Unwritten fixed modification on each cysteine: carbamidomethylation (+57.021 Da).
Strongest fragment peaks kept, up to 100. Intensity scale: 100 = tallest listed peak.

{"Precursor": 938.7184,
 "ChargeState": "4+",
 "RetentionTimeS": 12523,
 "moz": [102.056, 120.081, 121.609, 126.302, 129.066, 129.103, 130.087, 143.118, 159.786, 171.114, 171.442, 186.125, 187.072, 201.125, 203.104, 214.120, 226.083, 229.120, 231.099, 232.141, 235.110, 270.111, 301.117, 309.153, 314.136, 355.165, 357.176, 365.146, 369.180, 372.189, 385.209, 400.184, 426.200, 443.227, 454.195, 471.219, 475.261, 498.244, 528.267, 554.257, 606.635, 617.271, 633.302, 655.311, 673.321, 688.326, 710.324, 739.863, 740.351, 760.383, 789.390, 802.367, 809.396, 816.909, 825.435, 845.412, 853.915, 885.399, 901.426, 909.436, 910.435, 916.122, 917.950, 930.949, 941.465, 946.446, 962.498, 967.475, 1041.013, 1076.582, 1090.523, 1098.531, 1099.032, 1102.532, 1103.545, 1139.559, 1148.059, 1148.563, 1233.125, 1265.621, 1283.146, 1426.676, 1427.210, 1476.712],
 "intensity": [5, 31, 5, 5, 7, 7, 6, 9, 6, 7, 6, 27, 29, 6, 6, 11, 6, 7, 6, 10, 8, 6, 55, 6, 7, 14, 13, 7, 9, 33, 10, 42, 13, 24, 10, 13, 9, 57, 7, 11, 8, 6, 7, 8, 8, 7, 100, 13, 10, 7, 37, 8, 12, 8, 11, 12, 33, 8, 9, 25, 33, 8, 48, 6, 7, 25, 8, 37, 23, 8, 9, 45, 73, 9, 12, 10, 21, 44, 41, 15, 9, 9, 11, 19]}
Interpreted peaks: y(2) at 232.141 | y(4) at 498.244 | y(6) at 710.324 | y(7) at 809.396 | y(8) at 946.446 | y(10) at 1102.532 | y(11) at 1265.621 | y(11)++ at 633.302 | y(13)++ at 739.863 | y(14)++ at 789.390 | y(15)++ at 853.915 | y(16)++ at 917.950 | y(17)++ at 967.475 | y(18)++ at 1041.013 | y(19)++ at 1098.531 | y(20)++ at 1148.059 | y(22)++ at 1233.125 | b(2) at 187.072 | b(3) at 301.117 | b(4) at 400.184 | b(5) at 471.219 | b(7) at 673.321 | b(8) at 802.367 | b(9) at 901.426 | y(15)-NH3++ at 845.412 | y(16)-NH3++ at 909.436 | y(20)-NH3++ at 1139.559 | b(5)-NH3 at 454.195 | b(6)-H2O at 554.257 | b(7)-H2O at 655.311 | a(4) at 372.189 | a(5) at 443.227 | internal VA-CO at 143.118 | internal VA at 171.114 | internal NV-CO at 186.125 | internal TV at 201.125 | internal TT at 203.104 | internal NV at 214.120 | internal EV at 229.120 | internal TE at 231.099 | internal VQE at 357.176 | internal GLVD at 385.209 | E immonium at 102.056 | F immonium at 120.081 | y(19)++ 13C at 1099.032 | y(10) 13C at 1103.545 | y(20)++ 13C at 1148.563
Leading candidate: GENVATTEVADTVGLVDFVQEVNVYGVHVPDHEGR - 0.99
Modified residues: none
Molecular formula: C163H251N45O57
Calculated monoisotopic mass: 3750.8125 Da
Protein match: Long-chain fatty acid transport protein 2 (SLC27A2, O14975)
Organism: Homo sapiens
Neutral mass: 3750.844 Da

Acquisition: The specimen is from Homo sapiens. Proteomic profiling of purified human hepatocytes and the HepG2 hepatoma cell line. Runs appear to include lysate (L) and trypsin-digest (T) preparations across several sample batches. Recorded for this sample: method: Q Exactive, LC-MS/MS. Protein cleavage by trypsin. The fragmentation method was HCD.